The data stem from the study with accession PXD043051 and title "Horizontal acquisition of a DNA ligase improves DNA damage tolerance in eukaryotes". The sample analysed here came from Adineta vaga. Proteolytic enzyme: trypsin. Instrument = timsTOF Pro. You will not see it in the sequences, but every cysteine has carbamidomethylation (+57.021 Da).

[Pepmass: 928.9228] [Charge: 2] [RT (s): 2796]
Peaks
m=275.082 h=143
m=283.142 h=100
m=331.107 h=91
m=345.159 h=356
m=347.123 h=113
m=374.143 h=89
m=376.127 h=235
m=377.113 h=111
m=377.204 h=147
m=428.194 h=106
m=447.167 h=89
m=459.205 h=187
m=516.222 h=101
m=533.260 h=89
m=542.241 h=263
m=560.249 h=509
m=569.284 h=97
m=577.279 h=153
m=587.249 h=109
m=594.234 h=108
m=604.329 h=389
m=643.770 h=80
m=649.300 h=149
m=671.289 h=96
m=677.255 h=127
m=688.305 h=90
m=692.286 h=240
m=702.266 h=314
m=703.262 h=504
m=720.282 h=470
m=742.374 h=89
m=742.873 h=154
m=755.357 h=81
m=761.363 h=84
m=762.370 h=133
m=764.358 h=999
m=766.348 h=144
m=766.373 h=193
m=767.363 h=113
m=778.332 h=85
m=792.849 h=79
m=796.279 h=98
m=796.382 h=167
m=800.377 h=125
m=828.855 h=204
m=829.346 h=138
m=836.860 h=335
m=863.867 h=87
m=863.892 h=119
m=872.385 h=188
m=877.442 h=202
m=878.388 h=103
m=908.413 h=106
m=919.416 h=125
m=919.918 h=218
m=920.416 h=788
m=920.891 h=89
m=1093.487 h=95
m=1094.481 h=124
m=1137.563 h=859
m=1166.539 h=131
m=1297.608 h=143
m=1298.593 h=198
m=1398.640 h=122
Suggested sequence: LACNTCPYICNIETK
Probability correct: 99%
PTMs: only the fixed ones; Elemental formula: C77H125N21O26S3; Calculated mass: 1855.8267 Da; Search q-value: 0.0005; Precursor neutral mass: 1855.831 Da; Residues the ladder does not order: P7-Y8, N11-I12, E13-K15
Ions assigned: int(CN) (275.082), b3 (345.159), int(CNT) (376.127), y3 (377.204), int(ACNT) (447.167), b4 (459.205), b5-H2O (542.241), b5 (560.249), y9²⁺ (569.284), y5 (604.329), y10²⁺ (649.300), a6 (692.286), b6-H2O (702.266), b6-NH3 (703.262), b6 (720.282), int(PYICNI) (761.363), y6 (764.358), y13²⁺ (836.860), y14-NH3²⁺ (863.867), y14²⁺ (872.385), y7 (877.442), prec-H2O²⁺ (919.918), prec-NH3²⁺ (920.416), b9 (1093.487), b9 isotope (1094.481), y9 (1137.563), y10 (1297.608), y11 (1398.640)